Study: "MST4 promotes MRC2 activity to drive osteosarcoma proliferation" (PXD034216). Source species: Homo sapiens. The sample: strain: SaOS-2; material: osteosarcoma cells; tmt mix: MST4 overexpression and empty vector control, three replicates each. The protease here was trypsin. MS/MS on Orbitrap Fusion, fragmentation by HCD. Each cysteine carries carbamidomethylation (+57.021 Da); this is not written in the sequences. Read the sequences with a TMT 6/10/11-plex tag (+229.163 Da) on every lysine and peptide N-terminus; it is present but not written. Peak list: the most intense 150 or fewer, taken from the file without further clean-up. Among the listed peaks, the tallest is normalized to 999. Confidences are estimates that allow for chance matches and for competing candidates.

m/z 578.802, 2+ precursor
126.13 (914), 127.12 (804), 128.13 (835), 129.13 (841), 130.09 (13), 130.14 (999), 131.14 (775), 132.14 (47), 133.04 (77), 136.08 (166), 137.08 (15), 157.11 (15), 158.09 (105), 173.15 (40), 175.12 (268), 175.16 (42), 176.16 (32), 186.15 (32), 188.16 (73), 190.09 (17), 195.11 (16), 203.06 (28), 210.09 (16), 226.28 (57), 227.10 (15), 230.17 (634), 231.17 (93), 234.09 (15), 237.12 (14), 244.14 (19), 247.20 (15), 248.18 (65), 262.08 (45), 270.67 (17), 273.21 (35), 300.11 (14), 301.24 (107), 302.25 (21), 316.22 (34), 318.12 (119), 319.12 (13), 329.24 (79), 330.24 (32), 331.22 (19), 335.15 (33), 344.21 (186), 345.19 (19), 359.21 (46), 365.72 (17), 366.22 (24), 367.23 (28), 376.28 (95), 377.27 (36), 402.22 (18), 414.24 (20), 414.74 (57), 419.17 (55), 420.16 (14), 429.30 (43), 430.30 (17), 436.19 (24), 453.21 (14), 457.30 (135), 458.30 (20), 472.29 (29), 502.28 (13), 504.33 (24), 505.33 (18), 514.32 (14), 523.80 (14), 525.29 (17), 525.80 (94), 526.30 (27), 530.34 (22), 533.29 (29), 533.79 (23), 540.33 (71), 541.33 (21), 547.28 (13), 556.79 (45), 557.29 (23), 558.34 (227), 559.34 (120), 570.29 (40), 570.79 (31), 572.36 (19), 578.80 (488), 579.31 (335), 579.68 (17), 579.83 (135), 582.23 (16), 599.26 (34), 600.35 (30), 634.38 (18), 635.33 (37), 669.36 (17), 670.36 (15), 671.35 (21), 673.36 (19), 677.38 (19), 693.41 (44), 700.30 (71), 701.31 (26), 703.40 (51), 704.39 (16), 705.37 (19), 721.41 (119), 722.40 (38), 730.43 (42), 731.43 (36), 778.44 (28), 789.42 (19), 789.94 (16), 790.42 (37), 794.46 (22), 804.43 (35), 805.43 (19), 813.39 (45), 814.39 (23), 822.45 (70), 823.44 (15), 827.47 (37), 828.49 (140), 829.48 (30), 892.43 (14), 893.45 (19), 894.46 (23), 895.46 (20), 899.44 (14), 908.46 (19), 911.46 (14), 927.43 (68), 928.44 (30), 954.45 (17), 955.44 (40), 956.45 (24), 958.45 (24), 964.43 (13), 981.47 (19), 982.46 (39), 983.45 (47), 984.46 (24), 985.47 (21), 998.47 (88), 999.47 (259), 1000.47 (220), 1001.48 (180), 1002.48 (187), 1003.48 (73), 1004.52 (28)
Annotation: y1 +R 175.12, y2 +C 335.15, y3 +T 436.19, y4 +Y 599.26, y5 +T 700.30, y6 +L 813.39, b1 +N 344.21, b2 +L 457.30, b3 +T 558.34, b4 +Y 721.41, b5 +T 822.45, y1-H2O 157.11, y1-NH3 158.09, y2-NH3 318.12, y3-NH3 419.17, y4-NH3 582.23, b3-H2O 540.33, b4-H2O 703.40, b4-NH3 704.39, b5-H2O 804.43, a1 316.22, a2 429.30, a3 530.34, a4 693.41, a5 794.46, precursor-NH3²⁺ 570.29, precursor²⁺ 578.80, C(cam) immonium 133.04, Y immonium 136.08, whole tag 230.17, tag reporter 126.13, tag reporter 127.12, tag reporter 128.13, tag reporter 129.13, tag reporter 130.14, tag reporter 131.14, tag reporter M+1 132.14, Y immonium M+1 137.08, whole tag M+1 231.17, a2 M+1 430.30, b2 M+1 458.30, precursor²⁺ M+1 579.31, y5 M+1 701.31, b5-H2O M+1 805.43, y6 M+1 814.39
Peptide: NLTYTCR
Chance of being right: 0.99
PTMs: only the fixed ones
Monoisotopic mass: 1155.5909 Da
Intensity explained: 68%
Cleavages seen: 6 of 6
Protein: COUP transcription factor 1 (NR2F1, P10589)
Neutral mass: 1155.589 Da